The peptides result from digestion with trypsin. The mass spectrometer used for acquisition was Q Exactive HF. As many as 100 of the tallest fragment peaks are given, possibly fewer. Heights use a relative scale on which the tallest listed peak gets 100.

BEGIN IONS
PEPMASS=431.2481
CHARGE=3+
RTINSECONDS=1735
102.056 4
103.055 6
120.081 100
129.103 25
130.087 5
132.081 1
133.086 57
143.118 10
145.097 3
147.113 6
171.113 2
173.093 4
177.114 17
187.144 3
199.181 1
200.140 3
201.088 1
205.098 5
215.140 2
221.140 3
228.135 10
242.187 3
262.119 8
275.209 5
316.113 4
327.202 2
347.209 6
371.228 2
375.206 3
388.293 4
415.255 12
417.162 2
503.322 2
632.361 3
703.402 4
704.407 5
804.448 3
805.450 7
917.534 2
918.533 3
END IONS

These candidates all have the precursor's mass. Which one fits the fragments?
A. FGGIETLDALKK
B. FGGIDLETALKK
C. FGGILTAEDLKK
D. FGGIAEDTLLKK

C fits best.

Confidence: secure, 99%
Annotation: 102.056 = immonium E, 120.081 = immonium F, 129.103 = y1-H2O, 130.087 = y1-NH3, 143.118 = int(GI-CO), 145.097 = int(TA-CO), 147.113 = y1, 171.113 = int(GI), 173.093 = int(TA), 187.144 = int(LT-CO), 201.088 = int(AE), 205.098 = b2, 215.140 = int(LT), 228.135 = int(GGI), 242.187 = int(LK), 262.119 = b3, 275.209 = y2, 316.113 = int(AED), 347.209 = a4, 375.206 = b4, 388.293 = y3, 417.162 = int(TAED), 503.322 = y4, 632.361 = y5, 703.402 = y6, 804.448 = y7, 917.534 = y8